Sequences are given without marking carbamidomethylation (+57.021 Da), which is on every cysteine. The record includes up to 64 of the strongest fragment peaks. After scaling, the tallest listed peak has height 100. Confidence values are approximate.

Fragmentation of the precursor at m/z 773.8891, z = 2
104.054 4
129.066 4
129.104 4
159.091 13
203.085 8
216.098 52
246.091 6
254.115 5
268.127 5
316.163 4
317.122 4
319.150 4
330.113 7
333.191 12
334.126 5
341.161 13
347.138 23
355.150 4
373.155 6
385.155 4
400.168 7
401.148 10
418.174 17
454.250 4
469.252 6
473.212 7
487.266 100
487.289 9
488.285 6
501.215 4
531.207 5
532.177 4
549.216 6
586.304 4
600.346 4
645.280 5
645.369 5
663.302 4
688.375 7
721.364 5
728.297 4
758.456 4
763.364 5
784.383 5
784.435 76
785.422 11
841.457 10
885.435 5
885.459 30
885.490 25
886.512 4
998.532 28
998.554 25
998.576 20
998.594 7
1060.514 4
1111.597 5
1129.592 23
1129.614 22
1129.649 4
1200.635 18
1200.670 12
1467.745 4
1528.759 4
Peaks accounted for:
| m/z | ion |
|---|---|
| 333.191 | y2 +WK |
| 487.266 | y4 +PG |
| 600.346 | y5 +L |
| 784.435 | y7 +PS |
| 885.490 | y8 +T |
| 998.576 | y9 +L |
| 1129.614 | y10 +M |
| 1200.635 | y11 +A |
| 216.098 | b2 +TN |
| 347.138 | b3 +M |
| 418.174 | b4 +A |
| 549.216 | b5 +M |
| 1060.514 | b10 |
| 129.104 | y1-H2O |
| 316.163 | y2-NH3 |
| 469.252 | y4-H2O |
| 1111.597 | y10-H2O |
| 330.113 | b3-NH3 |
| 400.168 | b4-H2O |
| 401.148 | b4-NH3 |
| 531.207 | b5-H2O |
| 645.280 | b6-NH3 |
| 203.085 | int. MA |
| 246.091 | int. NM |
| 334.126 | int. MAM |
| 341.161 | int. PGW |
| 104.054 | immonium M |
| 159.091 | immonium W |
Match: TNMAMLTPSLPGWK - 0.99
Modifications: none; Elemental formula: C69H111N17O19S2; Share of listed intensity explained: 63%; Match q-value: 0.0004

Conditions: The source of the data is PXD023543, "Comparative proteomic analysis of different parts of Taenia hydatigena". This one is from Taenia hydatigena. Enzyme: trypsin. Tandem mass spectra were obtained on TripleTOF 5600.